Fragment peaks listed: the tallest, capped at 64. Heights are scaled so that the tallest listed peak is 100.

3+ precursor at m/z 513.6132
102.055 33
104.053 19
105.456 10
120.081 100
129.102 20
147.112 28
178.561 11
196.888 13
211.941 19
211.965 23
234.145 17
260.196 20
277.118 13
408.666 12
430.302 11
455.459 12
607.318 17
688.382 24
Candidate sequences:
* LDHLGAMLEEGILK: highly likely, 90%
Modifications: none
Elemental formula: C68H115N17O21S
Calculated monoisotopic mass: 1537.8174 Da
Error: +0.2 ppm
Share of listed intensity explained: 43%
Protein match: Glutamate-1-semialdehyde 2,1-aminomutase 2 (gsaB, P71084)
Position in protein: 326-339
Residues the ladder does not order: L1-A6, M7-L8, G11-I12
Peak identities:
102.055 33 Imm-E
104.053 19 Imm-M
105.456 10 unknown
120.081 100 unknown
129.102 20 y1-H2O
147.112 28 y1
178.561 11 unknown
196.888 13 unknown
211.941 19 unknown
211.965 23 unknown
234.145 17 unknown
260.196 20 y2
277.118 13 unknown
408.666 12 unknown
430.302 11 y4
455.459 12 unknown
607.318 17 b6
688.382 24 y6

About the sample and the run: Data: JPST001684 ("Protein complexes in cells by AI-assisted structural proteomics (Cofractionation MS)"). Source organism: Bacillus subtilis subsp. subtilis str. 168. Conditions of this sample: strain: 168. Digestion enzyme: trypsin. The experiment used Q Exactive as its mass spectrometer.